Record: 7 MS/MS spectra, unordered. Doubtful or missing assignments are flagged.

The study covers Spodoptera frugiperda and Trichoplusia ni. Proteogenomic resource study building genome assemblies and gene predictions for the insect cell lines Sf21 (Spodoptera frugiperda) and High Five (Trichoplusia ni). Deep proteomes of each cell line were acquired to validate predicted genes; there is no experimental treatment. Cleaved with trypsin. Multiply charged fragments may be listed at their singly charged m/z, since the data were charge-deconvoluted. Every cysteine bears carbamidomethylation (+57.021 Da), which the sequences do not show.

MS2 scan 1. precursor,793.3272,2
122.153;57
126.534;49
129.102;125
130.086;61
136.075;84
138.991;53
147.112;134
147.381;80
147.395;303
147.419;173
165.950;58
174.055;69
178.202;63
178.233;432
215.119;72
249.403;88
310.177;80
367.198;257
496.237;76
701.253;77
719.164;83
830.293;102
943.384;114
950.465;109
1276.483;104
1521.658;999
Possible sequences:
1. TW[Dioxidation]DHEELM[Oxidation]EGYK | 0.85
2. other | 0.15
Elemental formula: C68H96N16O26S
Theoretical neutral mass: 1584.6402 Da
Mass error: -0.2 ppm
Cleavages seen: 7 of 11
Residues whose order the peaks leave open: T1-E5
Labelled peaks: {"y(1)-H2O": 129.102, "y(1)-NH3": 130.086, "imm. Y": 136.075, "y(1)": 147.112, "y(2)": 310.177, "y(3)": 367.198, "y(4)": 496.237, "b(5)": 701.253, "b(6)": 830.293, "b(7)": 943.384, "b(10)": 1276.483}

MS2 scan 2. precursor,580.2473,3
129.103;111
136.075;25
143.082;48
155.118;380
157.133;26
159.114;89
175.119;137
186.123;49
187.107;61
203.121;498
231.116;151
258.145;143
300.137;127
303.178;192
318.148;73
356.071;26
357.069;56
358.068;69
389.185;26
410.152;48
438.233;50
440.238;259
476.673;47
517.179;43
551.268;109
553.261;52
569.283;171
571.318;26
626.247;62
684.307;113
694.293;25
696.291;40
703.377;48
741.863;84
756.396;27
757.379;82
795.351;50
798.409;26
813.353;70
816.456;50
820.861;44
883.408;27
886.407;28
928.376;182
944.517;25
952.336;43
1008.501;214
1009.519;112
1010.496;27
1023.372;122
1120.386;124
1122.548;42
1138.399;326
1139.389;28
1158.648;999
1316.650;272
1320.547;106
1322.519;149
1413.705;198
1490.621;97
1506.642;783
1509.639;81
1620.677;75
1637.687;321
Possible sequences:
1. VMSVAIDADEDEHQR with an aluminium ion in place of three protons (+23.958 Da); the site is not settled | 0.90
Labelled peaks: {"y(1)": 175.119, "a(2)": 203.121, "b(2)": 231.116, "int. SVA": 258.145, "b(3)-H2O": 300.137, "y(2)": 303.178, "b(3)": 318.148, "int. MSVA": 389.185, "y(3)": 440.238, "y(7)++": 476.673, "y(4)-H2O": 551.268, "y(4)": 569.283, "y(10)++": 626.247, "y(5)": 684.307, "y(6)": 813.353, "y(7)": 952.336, "y(8)": 1023.372, "y(9)-H2O": 1120.386, "y(9)": 1138.399, "y(11)": 1322.519, "y(13)-H2O": 1490.621}

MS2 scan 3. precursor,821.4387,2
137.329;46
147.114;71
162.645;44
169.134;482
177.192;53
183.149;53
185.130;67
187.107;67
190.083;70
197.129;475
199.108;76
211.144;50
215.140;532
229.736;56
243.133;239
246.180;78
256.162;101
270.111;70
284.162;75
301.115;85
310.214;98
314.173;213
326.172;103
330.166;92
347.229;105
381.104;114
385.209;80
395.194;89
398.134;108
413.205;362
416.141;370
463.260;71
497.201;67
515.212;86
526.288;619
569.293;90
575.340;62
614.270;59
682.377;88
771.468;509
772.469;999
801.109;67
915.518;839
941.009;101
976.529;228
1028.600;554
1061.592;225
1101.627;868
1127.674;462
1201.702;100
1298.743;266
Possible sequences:
1. N[Deamidated]GQDVVLPDGSLVLSK | 0.85
2. other | 0.15
Elemental formula: C71H120N18O26
Theoretical neutral mass: 1640.8621 Da
Mass error: +0.4 ppm
Cleavages seen: 7 of 15
Residues whose order the peaks leave open: N1-Q3, P8-V13, L14-S15
Labelled peaks: {"y(1)": 147.114, "int. PDG": 270.111, "b(3)": 301.115, "int. VLP": 310.214, "int. DVV": 314.173, "int. LPD": 326.172, "y(3)": 347.229, "b(4)-H2O": 398.134, "b(4)": 416.141, "b(5)-H2O": 497.201, "b(5)": 515.212, "int. PDGSLV": 569.293, "y(9)": 915.518, "y(10)": 1028.600, "y(11)": 1127.674}

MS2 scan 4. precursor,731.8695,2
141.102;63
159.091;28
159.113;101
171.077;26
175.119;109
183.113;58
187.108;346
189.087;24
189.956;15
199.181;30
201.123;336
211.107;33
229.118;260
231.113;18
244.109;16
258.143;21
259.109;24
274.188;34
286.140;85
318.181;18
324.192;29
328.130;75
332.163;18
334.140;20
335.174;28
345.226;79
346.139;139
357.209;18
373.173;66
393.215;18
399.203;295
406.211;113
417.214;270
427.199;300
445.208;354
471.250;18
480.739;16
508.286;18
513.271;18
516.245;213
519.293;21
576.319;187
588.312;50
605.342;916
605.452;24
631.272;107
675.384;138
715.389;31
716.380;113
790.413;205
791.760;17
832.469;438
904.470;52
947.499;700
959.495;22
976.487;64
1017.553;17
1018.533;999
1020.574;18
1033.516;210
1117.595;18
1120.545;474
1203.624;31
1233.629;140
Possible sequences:
1. [Glu->pyro-Glu]-EFSVADVQPYAVR | 0.75
2. other | 0.25
Labelled peaks: {"int. SV-CO": 159.113, "y(1)": 175.119, "int. SV": 187.108, "a(2)": 231.113, "int. SVA": 258.143, "b(2)": 259.109, "y(2)": 274.188, "int. VAD": 286.140, "b(3)-H2O": 328.130, "int. PYA": 332.163, "y(3)": 345.226, "b(3)": 346.139, "int. SVAD": 373.173, "a(4)": 417.214, "b(4)-H2O": 427.199, "b(4)": 445.208, "y(4)": 508.286, "b(5)": 516.245, "y(5)-NH3": 588.312, "y(5)": 605.342, "b(6)": 631.272, "y(6)-NH3": 716.380, "y(7)": 832.469, "y(8)": 947.499, "y(9)": 1018.533, "y(10)": 1117.595}

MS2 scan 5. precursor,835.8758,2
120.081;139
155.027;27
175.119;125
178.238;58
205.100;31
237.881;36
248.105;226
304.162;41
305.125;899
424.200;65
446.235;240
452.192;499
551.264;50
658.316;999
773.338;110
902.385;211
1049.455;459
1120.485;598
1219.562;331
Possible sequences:
1. [Carbamyl]-GFGFVAFEDPDAAER | 0.90
Elemental formula: C75H103N19O25
Theoretical neutral mass: 1669.7373 Da
Mass error: -0.1 ppm
Cleavages seen: 11 of 14
Residues whose order the peaks leave open: G1-F2, P10-D11
Labelled peaks: {"imm. F": 120.081, "y(1)": 175.119, "b(2)": 248.105, "y(2)": 304.162, "b(3)": 305.125, "a(4)": 424.200, "y(4)": 446.235, "b(4)": 452.192, "b(5)": 551.264, "y(6)": 658.316, "y(7)": 773.338, "y(8)": 902.385, "y(9)": 1049.455, "y(10)": 1120.485, "y(11)": 1219.562}

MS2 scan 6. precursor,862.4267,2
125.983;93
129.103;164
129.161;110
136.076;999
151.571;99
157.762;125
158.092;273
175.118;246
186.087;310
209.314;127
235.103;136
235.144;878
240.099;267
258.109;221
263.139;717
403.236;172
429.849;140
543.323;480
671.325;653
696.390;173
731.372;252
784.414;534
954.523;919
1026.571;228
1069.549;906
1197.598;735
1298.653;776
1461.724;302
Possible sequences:
1. VYYTQN[Deamidated]GILHMLDR | 0.99
Elemental formula: C77H118N20O23S
Theoretical neutral mass: 1722.8399 Da
Mass error: -0.6 ppm
Cleavages seen: 9 of 13
Residues whose order the peaks leave open: V1-Y2, G7-I8, H10-M11, L12-D13
Labelled peaks: {"imm. Y": 136.076, "y(1)-NH3": 158.092, "y(1)": 175.118, "a(2)": 235.144, "b(2)": 263.139, "y(3)": 403.236, "y(5)": 671.325, "y(12)++": 731.372, "y(6)": 784.414, "y(8)": 954.523, "y(9)": 1069.549, "y(10)": 1197.598, "y(11)": 1298.653, "y(12)": 1461.724}

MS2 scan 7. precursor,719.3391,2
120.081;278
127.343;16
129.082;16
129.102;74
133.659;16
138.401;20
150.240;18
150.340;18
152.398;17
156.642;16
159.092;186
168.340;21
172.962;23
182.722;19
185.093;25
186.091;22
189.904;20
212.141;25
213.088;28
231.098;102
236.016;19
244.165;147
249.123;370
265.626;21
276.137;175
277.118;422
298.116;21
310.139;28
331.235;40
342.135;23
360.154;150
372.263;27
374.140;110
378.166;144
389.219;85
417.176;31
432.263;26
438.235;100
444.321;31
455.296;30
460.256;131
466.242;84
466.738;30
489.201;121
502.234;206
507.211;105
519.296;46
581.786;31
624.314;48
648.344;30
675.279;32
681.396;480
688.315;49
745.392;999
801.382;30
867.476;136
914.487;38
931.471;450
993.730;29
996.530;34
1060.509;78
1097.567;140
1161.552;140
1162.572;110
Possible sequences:
1. FETEWPEM[Oxidation]KPK | 0.99
Elemental formula: C66H96N14O20S
Theoretical neutral mass: 1436.6646 Da
Mass error: -0.7 ppm
Cleavages seen: 8 of 10
Peptide ends: one end was not made by the enzyme
Residues whose order the peaks leave open: F1-E2, P10-K11
Labelled peaks: {"imm. F": 120.081, "y(1)-H2O": 129.102, "imm. W": 159.092, "int. ET-H2O": 213.088, "int. ET": 231.098, "y(2)": 244.165, "a(2)": 249.123, "int. M[Oxidation]K": 276.137, "b(2)": 277.118, "b(3)-H2O": 360.154, "y(3)": 372.263, "int. PEM[Oxidation]": 374.140, "b(3)": 378.166, "int. TEW": 417.176, "y(4)-CH4SO": 455.296, "y(7)++": 466.242, "b(4)-H2O": 489.201, "int. PEM[Oxidation]K": 502.234, "b(4)": 507.211, "y(4)": 519.296, "y(5)": 648.344, "b(5)-H2O": 675.279, "y(6)-CH4SO": 681.396, "y(6)": 745.392, "y(7)-CH4SO": 867.476, "y(7)": 931.471, "y(8)": 1060.509, "y(9)-CH4SO": 1097.567, "y(9)": 1161.552}